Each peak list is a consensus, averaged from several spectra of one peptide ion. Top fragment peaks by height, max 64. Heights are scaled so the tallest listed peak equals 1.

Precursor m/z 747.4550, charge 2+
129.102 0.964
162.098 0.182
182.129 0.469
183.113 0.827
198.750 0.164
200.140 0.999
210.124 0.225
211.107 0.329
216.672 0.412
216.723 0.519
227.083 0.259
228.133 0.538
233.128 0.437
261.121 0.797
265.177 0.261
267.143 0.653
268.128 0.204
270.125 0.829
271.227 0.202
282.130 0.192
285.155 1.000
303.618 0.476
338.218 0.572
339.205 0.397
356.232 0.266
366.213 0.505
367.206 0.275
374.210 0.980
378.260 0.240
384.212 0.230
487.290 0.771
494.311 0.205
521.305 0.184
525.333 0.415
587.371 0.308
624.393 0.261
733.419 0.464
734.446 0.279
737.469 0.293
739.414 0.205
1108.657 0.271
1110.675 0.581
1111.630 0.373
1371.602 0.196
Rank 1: QVGVPYIIVFLNK[+4.0251] [99%]
Explained intensity: 44%
Residues the ladder does not order: Q1-V2, P5-I7, N12-K13
Explained peaks:
129.102 0.964 unassigned
162.098 0.182 unassigned
182.129 0.469 unassigned
183.113 0.827 unassigned
198.750 0.164 unassigned
200.140 0.999 a2
210.124 0.225 b2-18
211.107 0.329 b2-17
216.672 0.412 unassigned
216.723 0.519 unassigned
227.083 0.259 unassigned
228.133 0.538 b2
233.128 0.437 unassigned
261.121 0.797 unassigned
265.177 0.261 y2
267.143 0.653 b3-18
268.128 0.204 b3-17
270.125 0.829 unassigned
271.227 0.202 unassigned
282.130 0.192 unassigned
285.155 1.000 b3
303.618 0.476 unassigned
338.218 0.572 unassigned
339.205 0.397 unassigned
356.232 0.266 unassigned
366.213 0.505 b4-18
367.206 0.275 b4-17
374.210 0.980 unassigned
378.260 0.240 y3
384.212 0.230 b4
487.290 0.771 int PYII
494.311 0.205 unassigned
521.305 0.184 unassigned
525.333 0.415 y4
587.371 0.308 unassigned
624.393 0.261 y5
733.419 0.464 int PYIIVF
734.446 0.279 unassigned
737.469 0.293 y6
739.414 0.205 b7-18
1108.657 0.271 unassigned
1110.675 0.581 y9
1111.630 0.373 unassigned
1371.602 0.196 unassigned

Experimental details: In terms of species, the sample is from Escherichia coli. Fragmented by HCD.